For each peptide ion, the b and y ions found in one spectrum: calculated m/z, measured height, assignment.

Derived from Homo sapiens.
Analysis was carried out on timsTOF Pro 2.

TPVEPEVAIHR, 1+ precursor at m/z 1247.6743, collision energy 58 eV
427.219  100.00 b4
496.299  96.88 y4
595.367  76.56 y5
752.383  39.06 b7
821.463  64.06 y7
823.420  15.62 b8
936.504  65.62 b9
1049.574  21.88 y9
1073.563  54.69 b10

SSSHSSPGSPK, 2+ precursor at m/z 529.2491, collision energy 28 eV
244.166  74.76 y2
399.162  48.41 b4
485.272  100.00 y5
486.194  29.47 b5
572.304  43.16 y6
573.226  53.66 b6
659.336  50.54 y7
796.395  25.27 y8
814.333  49.46 b9

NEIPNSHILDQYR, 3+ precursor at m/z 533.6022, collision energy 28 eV
244.093  24.80 b2
338.182  11.25 y2
357.177  16.98 b3
404.222  1.10 y6^2
453.227  4.74 b8^2
454.230  5.51 b4
466.241  18.19 y3
472.751  17.09 y7^2
516.267  17.97 y8^2
573.289  19.63 y9^2
581.268  13.56 y4
621.815  100.00 y10^2
678.357  15.32 y11^2
694.352  28.88 y5
742.878  5.62 y12^2
792.363  4.74 b7
807.436  24.04 y6
905.448  3.53 b8
944.495  11.91 y7
1031.527  6.17 y8
1145.570  5.51 y9
1242.623  1.10 y10

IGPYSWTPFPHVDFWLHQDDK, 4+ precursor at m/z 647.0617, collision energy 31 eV
377.167  36.91 y3
431.229  33.84 b4
505.225  15.38 y4
642.284  41.53 y5
651.809  93.85 y10^2
720.339  36.91 y11^2
755.368  72.31 y6
768.865  100.00 y12^2
890.926  67.68 y14^2
902.441  38.45 b8
941.448  43.07 y7
941.450  39.99 y15^2
1034.489  21.53 y16^2
1203.543  61.52 y9
1236.574  64.60 y20^2

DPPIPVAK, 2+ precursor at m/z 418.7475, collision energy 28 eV
218.150  10.27 y2
310.140  6.33 b3
317.218  6.93 y3
414.271  100.00 y4
423.224  2.75 b4
527.355  11.11 y5
624.408  48.27 y6
721.461  3.58 y7